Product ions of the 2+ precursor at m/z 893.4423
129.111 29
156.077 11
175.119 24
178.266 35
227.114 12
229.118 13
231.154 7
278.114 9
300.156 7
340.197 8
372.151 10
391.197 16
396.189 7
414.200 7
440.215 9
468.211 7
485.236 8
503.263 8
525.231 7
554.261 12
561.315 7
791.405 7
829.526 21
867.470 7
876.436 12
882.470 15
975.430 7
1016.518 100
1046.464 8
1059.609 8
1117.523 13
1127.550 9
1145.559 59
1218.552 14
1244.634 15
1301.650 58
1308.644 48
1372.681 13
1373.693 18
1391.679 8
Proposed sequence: LDANAGVEPQTETVWR
Assignment confidence: 99%
Formula: C77H120N22O27
Monoisotopic mass: 1784.8693 Da
Explained intensity: 54%
Bond coverage: 10 of 15
Taxon: Rhizobium etli
Neutral mass: 1784.870 Da
Termini: one end was not made by the enzyme
Order taken from the database: L1-D2, P9-Q10, T11-E12, T13-W15
Fragment ions:
129.111 29 n/a
156.077 11 n/a
175.119 24 y1
178.266 35 n/a
227.114 12 n/a
229.118 13 b2
231.154 7 n/a
278.114 9 n/a
300.156 7 b3
340.197 8 n/a
372.151 10 int(DANA)
391.197 16 n/a
396.189 7 b4-18
414.200 7 b4
440.215 9 n/a
468.211 7 b5-17
485.236 8 b5
503.263 8 n/a
525.231 7 b6-17
554.261 12 n/a
561.315 7 y4
791.405 7 y6
829.526 21 n/a
867.470 7 n/a
876.436 12 n/a
882.470 15 n/a
975.430 7 n/a
1016.518 100 y8
1046.464 8 n/a
1059.609 8 n/a
1117.523 13 n/a
1127.550 9 y9-18
1145.559 59 y9
1218.552 14 n/a
1244.634 15 y10
1301.650 58 y11
1308.644 48 n/a
1372.681 13 y12
1373.693 18 y12 isotope
1391.679 8 n/a

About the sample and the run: Taxonomy: Rhizobium etli CFN 42. Digestion of the proteins employed trypsin. The fragmentation method was HCD, and the measurements were made on LTQ.